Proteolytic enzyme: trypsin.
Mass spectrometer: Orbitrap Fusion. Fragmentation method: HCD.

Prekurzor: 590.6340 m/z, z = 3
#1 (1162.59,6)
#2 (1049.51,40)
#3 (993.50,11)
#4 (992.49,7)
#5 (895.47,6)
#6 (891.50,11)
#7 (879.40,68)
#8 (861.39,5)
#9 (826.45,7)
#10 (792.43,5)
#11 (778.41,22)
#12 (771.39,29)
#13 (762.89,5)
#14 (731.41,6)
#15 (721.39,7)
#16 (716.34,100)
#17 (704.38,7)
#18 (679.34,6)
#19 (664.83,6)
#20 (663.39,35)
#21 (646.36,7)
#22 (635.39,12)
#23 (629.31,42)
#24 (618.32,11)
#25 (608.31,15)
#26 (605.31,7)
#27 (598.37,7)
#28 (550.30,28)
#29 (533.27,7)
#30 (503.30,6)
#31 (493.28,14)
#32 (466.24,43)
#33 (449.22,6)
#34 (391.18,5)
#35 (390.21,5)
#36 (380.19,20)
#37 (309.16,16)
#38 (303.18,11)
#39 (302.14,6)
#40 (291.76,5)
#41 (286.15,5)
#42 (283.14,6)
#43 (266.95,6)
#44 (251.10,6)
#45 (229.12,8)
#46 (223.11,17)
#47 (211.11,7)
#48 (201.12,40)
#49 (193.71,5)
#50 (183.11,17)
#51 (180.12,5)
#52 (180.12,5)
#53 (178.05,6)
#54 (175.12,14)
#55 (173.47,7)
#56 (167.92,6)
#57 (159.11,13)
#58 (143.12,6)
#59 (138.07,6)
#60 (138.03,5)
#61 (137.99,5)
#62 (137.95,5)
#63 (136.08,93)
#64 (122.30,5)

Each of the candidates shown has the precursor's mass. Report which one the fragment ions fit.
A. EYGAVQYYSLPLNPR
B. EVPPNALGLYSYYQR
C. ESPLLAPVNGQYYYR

Answer: B, EVPPNALGLYSYYQR.

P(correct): 0.99
Ion assignments: 175.12 [y1 +R], 303.18 [y2 +Q], 466.24 [y3 +Y], 629.31 [y4 +Y], 716.34 [y5 +S], 879.40 [y6 +Y], 992.49 [y7 +L], 1049.51 [y8 +G], 1162.59 [y9 +L], 771.39 [y13 2+], 229.12 [b2 +EV], 608.31 [b6], 721.39 [b7 +L], 778.41 [b8 +G], 891.50 [b9 +L], 286.15 [y2-NH3], 449.22 [y3-NH3], 861.39 [y6-H2O], 762.89 [y13-NH3 2+], 211.11 [b2-H2O], 201.12 [a2], 223.11 [internal YS-CO], 251.10 [internal YS], 283.14 [internal PNA], 309.16 [internal PPN], 380.19 [internal PPNA], 493.28 [internal PPNAL], 550.30 [internal PPNALG], 136.08 [immonium Y]